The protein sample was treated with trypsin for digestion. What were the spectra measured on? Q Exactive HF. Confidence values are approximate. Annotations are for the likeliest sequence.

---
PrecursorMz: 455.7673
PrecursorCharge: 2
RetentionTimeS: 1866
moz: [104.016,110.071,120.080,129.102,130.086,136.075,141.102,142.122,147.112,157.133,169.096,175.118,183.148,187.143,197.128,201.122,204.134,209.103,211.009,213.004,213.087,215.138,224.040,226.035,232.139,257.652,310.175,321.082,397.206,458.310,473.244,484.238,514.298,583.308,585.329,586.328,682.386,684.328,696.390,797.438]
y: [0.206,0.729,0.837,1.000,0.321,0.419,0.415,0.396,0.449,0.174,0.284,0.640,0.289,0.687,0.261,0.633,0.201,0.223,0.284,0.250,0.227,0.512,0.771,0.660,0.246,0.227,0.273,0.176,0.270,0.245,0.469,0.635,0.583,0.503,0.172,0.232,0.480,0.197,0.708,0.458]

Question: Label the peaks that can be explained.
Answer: 129.102 (y1-H2O), 130.086 (y1-NH3), 136.075 (imm. Y), 147.112 (y1), 187.143 (a2), 197.128 (b2-H2O), 215.138 (b2), 310.175 (y2), 397.206 (y3), 484.238 (y4), 583.308 (y5), 696.390 (y6), 797.438 (y7)

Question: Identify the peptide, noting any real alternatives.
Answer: ITLVSSYK (confidence 0.99)

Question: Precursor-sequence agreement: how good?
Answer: The mass error is +3.2 ppm, as the calculated m/z is 455.7658.

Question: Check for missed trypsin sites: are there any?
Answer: It has none.

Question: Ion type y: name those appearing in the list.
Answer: y1, y2, y3, y4, y5, y6 and y7.